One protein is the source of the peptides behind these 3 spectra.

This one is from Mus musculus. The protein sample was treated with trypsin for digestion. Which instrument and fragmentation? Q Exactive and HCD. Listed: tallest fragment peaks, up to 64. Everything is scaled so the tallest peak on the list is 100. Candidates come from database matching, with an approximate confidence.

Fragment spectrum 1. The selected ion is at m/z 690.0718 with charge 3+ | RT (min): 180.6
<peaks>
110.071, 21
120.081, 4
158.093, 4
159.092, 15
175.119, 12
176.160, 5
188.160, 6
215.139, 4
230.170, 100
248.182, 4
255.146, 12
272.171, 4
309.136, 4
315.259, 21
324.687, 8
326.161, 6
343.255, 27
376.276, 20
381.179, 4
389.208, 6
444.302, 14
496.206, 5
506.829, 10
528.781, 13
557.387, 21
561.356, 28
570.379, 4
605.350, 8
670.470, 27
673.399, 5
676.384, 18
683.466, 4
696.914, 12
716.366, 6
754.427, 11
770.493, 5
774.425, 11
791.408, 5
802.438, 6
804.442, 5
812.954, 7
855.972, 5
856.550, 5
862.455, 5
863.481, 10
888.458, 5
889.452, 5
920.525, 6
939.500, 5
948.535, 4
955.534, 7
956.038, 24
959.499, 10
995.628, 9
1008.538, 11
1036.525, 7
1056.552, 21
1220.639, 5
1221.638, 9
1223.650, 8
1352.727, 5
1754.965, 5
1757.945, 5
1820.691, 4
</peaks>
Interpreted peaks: 159.092 imm W, 215.139 internal-TL, 230.170 intact tag, 315.259 a1, 343.255 b1, 376.276 y1, 381.179 internal-PPAD, 444.302 b2, 496.206 internal-PPADD, 506.829 b6++, 528.781 y9++, 557.387 b3, 561.356 y4, 670.470 b4, 676.384 y5, 696.914 b10++, 754.427 b11++, 774.425 b12-NH3++, 791.408 y6, 802.438 b13-H2O++, 804.442 y13-NH3++, 812.954 y13++, 856.550 b5, 862.455 y7, 863.481 y14++, 959.499 y8, 995.628 b6-NH3, 1056.552 y9
First choice: (+229.16)-ITLLWRPPADDGGAK(+229.16), probability 99%
Looks chimeric with: (+229.16)-LFDQAFGVPR (2+), giving 175.119 y1, 272.171 y2, 605.350 b3, 889.452 y8, 1008.538 b7, 1036.525 y9

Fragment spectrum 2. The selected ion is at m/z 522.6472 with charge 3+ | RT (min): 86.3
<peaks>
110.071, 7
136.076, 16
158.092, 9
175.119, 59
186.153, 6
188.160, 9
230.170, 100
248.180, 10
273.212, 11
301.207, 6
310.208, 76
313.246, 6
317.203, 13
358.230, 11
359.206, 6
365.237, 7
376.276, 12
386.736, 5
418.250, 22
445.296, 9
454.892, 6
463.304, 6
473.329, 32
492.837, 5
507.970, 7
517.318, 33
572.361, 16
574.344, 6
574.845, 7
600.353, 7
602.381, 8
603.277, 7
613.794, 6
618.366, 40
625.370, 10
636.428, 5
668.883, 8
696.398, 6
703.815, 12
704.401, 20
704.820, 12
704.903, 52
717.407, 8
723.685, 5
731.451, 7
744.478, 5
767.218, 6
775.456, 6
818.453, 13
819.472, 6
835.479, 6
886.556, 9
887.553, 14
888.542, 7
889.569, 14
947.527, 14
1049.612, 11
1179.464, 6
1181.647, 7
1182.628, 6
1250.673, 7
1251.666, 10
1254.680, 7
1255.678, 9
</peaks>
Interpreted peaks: 158.092 y1-NH3, 175.119 y1, 230.170 intact tag, 310.208 y3++, 317.203 b1, 359.206 y4-NH3++, 418.250 b2, 445.296 internal-SK(+229.16), 517.318 b3, 574.845 y8++, 600.353 b4-H2O, 602.381 y3-NH3, 618.366 b4, 625.370 y9++, 717.407 y4-NH3, 731.451 b5, 818.453 y5-NH3, 835.479 y5, 947.527 b7, 1049.612 y7
First choice: (+229.16)-STVTITDSK(+229.16)R, probability 99%

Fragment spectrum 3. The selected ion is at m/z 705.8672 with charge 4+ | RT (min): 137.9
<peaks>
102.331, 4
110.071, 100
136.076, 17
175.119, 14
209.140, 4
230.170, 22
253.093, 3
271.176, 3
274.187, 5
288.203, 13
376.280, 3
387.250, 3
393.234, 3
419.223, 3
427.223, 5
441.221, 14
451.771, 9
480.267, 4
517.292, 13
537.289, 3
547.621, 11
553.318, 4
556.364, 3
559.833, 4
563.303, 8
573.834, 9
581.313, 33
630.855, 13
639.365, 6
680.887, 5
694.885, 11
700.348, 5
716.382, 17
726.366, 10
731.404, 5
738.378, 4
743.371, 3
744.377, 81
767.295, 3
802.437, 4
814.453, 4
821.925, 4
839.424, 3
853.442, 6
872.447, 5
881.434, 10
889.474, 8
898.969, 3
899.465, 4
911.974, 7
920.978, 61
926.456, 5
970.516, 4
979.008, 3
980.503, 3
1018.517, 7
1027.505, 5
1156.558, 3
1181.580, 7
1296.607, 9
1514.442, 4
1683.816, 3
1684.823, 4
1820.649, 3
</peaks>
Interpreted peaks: 110.071 imm H, 136.076 imm Y, 175.119 y1, 230.170 intact tag, 271.176 y2-NH3, 288.203 y2, 393.234 b1, 441.221 b5++, 480.267 b2, 553.318 a3, 556.364 internal-PTK(+229.16), 563.303 b3-H2O, 581.313 b3, 716.382 a4, 726.366 b4-H2O, 738.378 y6, 744.377 b4, 814.453 internal-PTK(+229.16)EE, 821.925 y12++, 839.424 y7, 853.442 a5, 872.447 y13++, 881.434 b5, 911.974 y14-H2O++, 920.978 y14++, 926.456 y8, 970.516 y15++, 980.503 b6, 1027.505 y9, 1156.558 y10
First choice: (+229.16)-YSTYHVPTK(+229.16)EETSTSYAELR, probability 99%
Looks chimeric with: (+229.16)-GK(+229.16)EEMLNQHDYESASLQEVR (4+), giving 274.187 y2, 731.404 y6, 802.437 y7, 889.474 y8, 1018.517 y9, 1181.580 y10, 1296.607 y11

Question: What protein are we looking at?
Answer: Titin (Ttn, A2ASS6).